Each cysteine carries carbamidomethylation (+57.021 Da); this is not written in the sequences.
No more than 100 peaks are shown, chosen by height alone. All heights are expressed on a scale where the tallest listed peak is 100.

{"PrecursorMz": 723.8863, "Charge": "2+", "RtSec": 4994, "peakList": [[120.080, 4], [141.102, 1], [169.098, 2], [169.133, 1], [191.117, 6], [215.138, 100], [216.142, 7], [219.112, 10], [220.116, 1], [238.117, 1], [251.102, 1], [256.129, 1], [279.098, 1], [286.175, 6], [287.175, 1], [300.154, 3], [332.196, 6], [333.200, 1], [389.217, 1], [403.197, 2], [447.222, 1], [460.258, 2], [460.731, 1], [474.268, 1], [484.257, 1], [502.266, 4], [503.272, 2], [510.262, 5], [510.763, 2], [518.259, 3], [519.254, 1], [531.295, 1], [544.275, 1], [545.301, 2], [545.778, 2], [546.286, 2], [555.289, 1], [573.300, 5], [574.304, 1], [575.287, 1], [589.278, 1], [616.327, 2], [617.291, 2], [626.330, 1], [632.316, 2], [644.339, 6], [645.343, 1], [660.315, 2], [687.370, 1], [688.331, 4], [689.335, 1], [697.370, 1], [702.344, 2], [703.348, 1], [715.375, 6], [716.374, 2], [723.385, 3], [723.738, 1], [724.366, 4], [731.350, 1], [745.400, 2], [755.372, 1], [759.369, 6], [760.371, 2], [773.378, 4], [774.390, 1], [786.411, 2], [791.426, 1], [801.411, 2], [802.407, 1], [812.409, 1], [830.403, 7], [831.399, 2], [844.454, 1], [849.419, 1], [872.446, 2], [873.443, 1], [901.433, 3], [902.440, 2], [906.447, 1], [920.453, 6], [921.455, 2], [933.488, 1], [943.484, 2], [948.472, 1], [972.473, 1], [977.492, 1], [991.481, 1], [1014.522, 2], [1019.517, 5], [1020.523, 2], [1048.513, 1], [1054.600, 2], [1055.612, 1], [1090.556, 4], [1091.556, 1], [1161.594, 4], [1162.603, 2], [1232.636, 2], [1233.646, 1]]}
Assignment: AFLADPSAFVAAAPV
Estimated confidence: 0.99
PTMs: none | Molecular formula: C69H103N15O19 | Precursor neutral mass: 1445.758 Da | Residues the ladder does not order: A1-F2, A4-D5, P6-S7, P14-V15
Marked peaks:
mz,ion
215.138,y2+
219.112,b2+
216.142,y2+ iso1
920.453,b9+
332.196,b3+
286.175,y3+
715.375,prec-NH3++
191.117,a2+
573.300,PSAFVA internal
1019.517,b10+
502.266,PSAFV internal
773.378,b8+
120.080,F immonium
1090.556,b11+
1161.594,b12+
518.259,b5+
300.154,LAD internal
921.455,b9+ iso1
1020.523,b10+ iso1
702.344,b7+
403.197,PSAF internal
1232.636,b13+
169.098,AP internal
1162.603,b12+ iso1
503.272,PSAFV internal iso1
1091.556,b11+ iso1
755.372,b8-H2O+
389.217,AFVA internal
1233.646,b13+ iso1
574.304,PSAFVA internal iso1
447.222,FLAD internal
220.116,b2+ iso1
256.129,PSA internal
141.102,AP-CO internal
333.200,b3+ iso1
238.117,PSA-H2O internal
703.348,b7+ iso1

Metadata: Species: Homo sapiens. Experimental condition: material: colon biopsy tissue; clinical group: severe ulcerative colitis; treatment: none (no infliximab history). Peptides were produced with trypsin as the protease. Peptides were fragmented with HCD and the spectra were recorded on Orbitrap Exploris 480.